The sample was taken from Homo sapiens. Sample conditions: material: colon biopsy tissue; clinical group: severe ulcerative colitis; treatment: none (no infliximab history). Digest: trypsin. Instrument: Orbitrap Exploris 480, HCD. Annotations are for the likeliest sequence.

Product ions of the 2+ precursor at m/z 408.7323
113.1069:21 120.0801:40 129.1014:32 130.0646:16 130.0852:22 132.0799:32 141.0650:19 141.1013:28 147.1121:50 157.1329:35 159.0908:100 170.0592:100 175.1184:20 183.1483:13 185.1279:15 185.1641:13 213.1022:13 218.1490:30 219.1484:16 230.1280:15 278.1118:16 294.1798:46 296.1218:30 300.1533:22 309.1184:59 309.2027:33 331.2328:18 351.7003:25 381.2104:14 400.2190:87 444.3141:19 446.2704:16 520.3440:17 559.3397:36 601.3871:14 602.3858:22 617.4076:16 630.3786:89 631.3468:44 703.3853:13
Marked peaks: 147.1121: y1, 218.1490: y2, 331.2328: y3, 444.3141: y4, 559.3397: y5, 630.3786: y6, 129.1014: y1-18, 130.0852: y1-17, 230.1280: a2, 400.2190: prec-17(2+), 300.1533: ADI internal, 159.0908: immonium W
Proposed peptide: WADILAK [confident]
Formula: C39H61N9O10; Cleavages seen: 6 of 6; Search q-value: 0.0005; From protein: Matrix-remodeling-associated protein 5 (MXRA5, Q9NR99); Protein's organism: Homo sapiens; Neutral mass: 815.450 Da; Order not shown by the fragments: none